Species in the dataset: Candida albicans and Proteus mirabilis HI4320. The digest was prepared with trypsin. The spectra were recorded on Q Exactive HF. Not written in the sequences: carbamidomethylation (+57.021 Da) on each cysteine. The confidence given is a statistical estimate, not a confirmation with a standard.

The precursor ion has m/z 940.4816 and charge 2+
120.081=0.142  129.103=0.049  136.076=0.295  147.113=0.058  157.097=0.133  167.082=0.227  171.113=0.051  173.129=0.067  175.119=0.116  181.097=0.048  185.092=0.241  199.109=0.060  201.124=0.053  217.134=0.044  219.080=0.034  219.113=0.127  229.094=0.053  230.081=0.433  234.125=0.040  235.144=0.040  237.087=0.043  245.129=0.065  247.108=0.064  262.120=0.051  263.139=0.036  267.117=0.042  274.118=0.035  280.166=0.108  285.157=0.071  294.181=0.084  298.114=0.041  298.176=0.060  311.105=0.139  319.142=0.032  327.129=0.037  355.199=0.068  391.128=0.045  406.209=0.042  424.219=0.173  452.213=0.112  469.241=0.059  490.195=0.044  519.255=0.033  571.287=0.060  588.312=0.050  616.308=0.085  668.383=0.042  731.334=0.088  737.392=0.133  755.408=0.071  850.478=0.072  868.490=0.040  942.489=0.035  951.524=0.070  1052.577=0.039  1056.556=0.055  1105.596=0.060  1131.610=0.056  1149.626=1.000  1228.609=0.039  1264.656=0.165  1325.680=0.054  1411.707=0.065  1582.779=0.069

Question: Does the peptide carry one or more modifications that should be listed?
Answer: None to report.

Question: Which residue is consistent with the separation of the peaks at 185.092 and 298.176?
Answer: A difference of 113.084 is observed; it matches leucine or isoleucine (L/I), residue mass 113.084.

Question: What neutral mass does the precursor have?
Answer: M = (m/z − 1.00728) × 2 = 1878.949 Da.

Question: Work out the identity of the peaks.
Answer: 175.119 [y1 +R]; 737.392 [y6]; 850.478 [y7 +L]; 951.524 [y8 +T]; 1052.577 [y9 +T]; 1149.626 [y10 +P]; 1264.656 [y11 +D]; 1411.707 [y12 +F]; 1582.779 [y14 +GN]; 185.092 [b2 +PS]; 298.176 [b3 +L]; 355.199 [b4 +G]; 469.241 [b5 +N]; 616.308 [b6 +F]; 731.334 [b7 +D]; 1131.610 [y10-H2O]; 167.082 [b2-H2O]; 280.166 [b3-H2O]; 452.213 [b5-NH3]; 157.097 [a2]; 588.312 [a6]; 171.113 [int. LG]; 173.129 [int. SL-CO]; 181.097 [int. PT-H2O]; 199.109 [int. PT]; 201.124 [int. SL]; 234.125 [int. NF-CO]; 262.120 [int. NF]; 285.157 [int. LGN]; 319.142 [int. GNF]; 120.081 [imm(F)]

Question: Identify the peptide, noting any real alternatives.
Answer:
- PSLGNFDPTTLSTNFLR: 99%